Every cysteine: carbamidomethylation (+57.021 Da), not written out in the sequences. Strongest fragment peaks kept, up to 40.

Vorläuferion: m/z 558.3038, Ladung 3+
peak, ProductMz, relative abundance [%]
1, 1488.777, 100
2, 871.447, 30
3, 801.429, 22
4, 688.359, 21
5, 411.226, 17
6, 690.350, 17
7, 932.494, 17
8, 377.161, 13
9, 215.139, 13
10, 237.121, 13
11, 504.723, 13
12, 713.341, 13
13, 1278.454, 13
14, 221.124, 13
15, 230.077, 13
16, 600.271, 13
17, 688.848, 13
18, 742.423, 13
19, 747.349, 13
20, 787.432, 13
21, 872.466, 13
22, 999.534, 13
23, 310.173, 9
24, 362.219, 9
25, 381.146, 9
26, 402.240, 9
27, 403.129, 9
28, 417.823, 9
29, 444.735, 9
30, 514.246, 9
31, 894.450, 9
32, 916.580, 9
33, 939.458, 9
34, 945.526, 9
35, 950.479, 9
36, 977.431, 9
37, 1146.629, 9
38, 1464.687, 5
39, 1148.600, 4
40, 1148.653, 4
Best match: ALINDFKEIAFTYK
Estimated probability: 99%
Chemical formula: C80H121N17O22
Monoisotopic mass: 1671.8872 Da
Backbone bonds with an ion: 9 of 13
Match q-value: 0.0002
Residues whose order the peaks leave open: N4-D5, I9-F11, Y13-K14
Interpreted peaks: y12 = 1488.777, y7 = 871.447, y13^2 = 801.429, y11^2 = 688.359, y3 = 411.226, int(ND) = 230.077, y6 = 742.423, y8 = 999.534, y2 = 310.173, y9 = 1146.629

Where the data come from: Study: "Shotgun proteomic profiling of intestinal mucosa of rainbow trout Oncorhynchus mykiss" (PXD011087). The biological material was derived from Oncorhynchus mykiss. Recorded for this sample: material: posterior intestinal mucosa; treatment: Yersinia ruckeri biotype 1 (CSF007-82) bath exposure; time: 3 days post exposure; extract: FASP tryptic digest. Digest: trypsin. Mass spectrometer used: TripleTOF 5600.